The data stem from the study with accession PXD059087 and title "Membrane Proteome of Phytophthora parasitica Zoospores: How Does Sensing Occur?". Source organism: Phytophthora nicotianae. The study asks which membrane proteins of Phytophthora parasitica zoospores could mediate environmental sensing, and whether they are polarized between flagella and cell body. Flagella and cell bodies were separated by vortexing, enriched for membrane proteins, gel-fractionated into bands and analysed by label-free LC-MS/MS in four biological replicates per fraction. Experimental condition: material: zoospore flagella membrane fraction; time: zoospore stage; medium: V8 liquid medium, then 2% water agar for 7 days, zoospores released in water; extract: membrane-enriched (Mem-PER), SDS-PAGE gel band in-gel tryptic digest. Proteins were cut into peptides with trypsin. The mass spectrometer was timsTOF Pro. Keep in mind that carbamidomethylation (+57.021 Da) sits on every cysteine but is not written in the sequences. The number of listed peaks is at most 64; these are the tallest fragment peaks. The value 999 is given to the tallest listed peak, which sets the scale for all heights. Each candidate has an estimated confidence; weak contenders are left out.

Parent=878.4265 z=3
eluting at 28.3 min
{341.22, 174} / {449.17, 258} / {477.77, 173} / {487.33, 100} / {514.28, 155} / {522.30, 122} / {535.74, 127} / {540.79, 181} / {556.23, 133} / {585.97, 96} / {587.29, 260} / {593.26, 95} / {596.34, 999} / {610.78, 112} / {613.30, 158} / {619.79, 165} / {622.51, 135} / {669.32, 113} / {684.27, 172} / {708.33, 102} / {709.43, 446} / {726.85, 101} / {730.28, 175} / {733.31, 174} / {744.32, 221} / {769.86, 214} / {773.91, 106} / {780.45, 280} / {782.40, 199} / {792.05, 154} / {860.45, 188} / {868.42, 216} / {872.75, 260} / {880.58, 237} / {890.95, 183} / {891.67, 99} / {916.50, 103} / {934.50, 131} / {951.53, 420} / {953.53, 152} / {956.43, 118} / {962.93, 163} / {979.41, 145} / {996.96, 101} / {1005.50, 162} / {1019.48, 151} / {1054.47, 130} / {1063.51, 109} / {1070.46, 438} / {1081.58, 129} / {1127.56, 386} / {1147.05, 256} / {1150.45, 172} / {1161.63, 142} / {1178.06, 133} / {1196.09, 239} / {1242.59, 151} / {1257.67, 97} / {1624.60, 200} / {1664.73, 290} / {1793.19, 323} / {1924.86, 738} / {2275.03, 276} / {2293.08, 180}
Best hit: EIVPTDEDGNPAVDTEGNALPASPPK - 90%
Chemical formula: C112H177N29O44
Calculated mass: 2632.2504 Da
Error: +2.8 ppm
Share of listed intensity explained: 43%
Bonds covered: 9 of 25
Residues whose order the peaks leave open: E1-I2, V3-G9, P11-T15, G17-N18, P21-S23, P24-K26
Peaks accounted for: 341.22 is y3; 522.30 is b5-18; 540.79 is y11(2+); 596.34 is y6; 709.43 is y7; 773.91 is y16-17(2+); 780.45 is y8; 782.40 is y16(2+); 872.75 is parent-17(3+); 934.50 is y10-17; 951.53 is y10; 956.43 is b9; 1070.46 is b10; 1196.09 is y24(2+); 1664.73 is b16-18; 1924.86 is b19; 2275.03 is b23-18; 2293.08 is b23